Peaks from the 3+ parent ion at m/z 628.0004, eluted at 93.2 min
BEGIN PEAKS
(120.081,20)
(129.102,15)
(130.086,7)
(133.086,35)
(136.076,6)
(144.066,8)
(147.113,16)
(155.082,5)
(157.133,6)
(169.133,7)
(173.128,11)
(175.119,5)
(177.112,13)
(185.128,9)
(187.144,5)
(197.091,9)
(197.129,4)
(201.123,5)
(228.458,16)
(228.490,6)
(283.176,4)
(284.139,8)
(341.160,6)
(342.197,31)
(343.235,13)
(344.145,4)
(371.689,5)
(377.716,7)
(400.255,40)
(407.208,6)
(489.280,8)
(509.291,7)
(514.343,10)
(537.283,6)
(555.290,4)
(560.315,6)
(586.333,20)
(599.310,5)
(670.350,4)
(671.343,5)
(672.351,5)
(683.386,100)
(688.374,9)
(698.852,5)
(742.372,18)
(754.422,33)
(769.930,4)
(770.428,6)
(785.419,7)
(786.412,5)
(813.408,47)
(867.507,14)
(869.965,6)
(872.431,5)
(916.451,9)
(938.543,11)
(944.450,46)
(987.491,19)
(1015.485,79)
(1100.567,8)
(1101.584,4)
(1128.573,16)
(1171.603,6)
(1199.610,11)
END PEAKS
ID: [Acetyl]-TAELREAMALAPWGPVK
Match confidence: 0.99
Modified residues: acetylation on the N-terminus; Formula: C85H136N22O24S; Monoisotopic mass: 1880.9819 Da; Precursor error: -1.3 ppm; Share of listed intensity explained: 75%; Species: Homo sapiens
Peaks accounted for: y1 147.113, y3 343.235, y4 400.255, y5 586.333, y6 683.386, y6++ 342.197, y7 754.422, y7++ 377.716, y8 867.507, y9 938.543, y14++ 769.930, y16++ 869.965, b1 144.066, b3 344.145, b6 742.372, b6++ 371.689, b7 813.408, b7++ 407.208, b8 944.450, b9 1015.485, b10 1128.573, b11 1199.610, y1-H2O 129.102, y1-NH3 130.086, b2-H2O 197.091, a7 785.419, a8 916.451, a9 987.491, GP internal 155.082, AL-CO internal 157.133, PV-CO internal 169.133, AL internal 185.128, PV internal 197.129, PW internal 284.139, PWG internal 341.160, PWGPV internal 537.283, y14++ isotope 770.428

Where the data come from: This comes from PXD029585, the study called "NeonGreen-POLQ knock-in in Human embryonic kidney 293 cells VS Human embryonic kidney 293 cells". The sample was prepared from Homo sapiens. Sample conditions: strain: HEK-293T; material: nuclear extract; extract: mNeonGreen-Trap immunoprecipitation. Enzyme used for proteolysis: trypsin. These are HCD spectra acquired on Orbitrap Exploris 480.